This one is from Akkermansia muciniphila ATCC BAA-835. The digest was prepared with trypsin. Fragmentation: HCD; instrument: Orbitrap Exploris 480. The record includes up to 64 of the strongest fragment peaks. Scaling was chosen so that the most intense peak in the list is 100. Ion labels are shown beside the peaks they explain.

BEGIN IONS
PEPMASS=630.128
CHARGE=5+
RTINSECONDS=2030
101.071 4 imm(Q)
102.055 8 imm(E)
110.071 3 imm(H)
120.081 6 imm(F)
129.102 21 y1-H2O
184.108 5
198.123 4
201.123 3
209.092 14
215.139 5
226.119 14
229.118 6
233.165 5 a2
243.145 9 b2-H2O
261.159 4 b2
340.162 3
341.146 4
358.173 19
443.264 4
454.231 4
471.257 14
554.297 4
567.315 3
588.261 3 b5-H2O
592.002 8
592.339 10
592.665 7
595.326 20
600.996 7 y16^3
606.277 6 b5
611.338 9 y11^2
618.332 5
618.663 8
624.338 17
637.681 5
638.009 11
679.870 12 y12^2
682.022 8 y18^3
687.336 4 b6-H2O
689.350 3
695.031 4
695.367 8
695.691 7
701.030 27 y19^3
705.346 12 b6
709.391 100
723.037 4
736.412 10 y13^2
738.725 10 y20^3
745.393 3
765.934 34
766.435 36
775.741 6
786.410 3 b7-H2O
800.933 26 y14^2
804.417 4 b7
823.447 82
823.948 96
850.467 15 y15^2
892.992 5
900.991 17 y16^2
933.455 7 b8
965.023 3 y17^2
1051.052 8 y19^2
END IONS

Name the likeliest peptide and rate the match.
LFESEVVEIGDQTVEIHGIAREAGYRTK (prob. 0.99)

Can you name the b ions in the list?
b2, b5, b6, b7 and b8.

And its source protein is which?
Transcription termination/antitermination protein NusA (nusA, B2UQQ4), residues 212 to 239.

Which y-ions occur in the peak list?
y11, y12, y13, y14, y15, y16, y17, y18, y19 and y20.

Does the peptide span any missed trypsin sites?
Yes; the enzyme missed 2, after R21 and R26.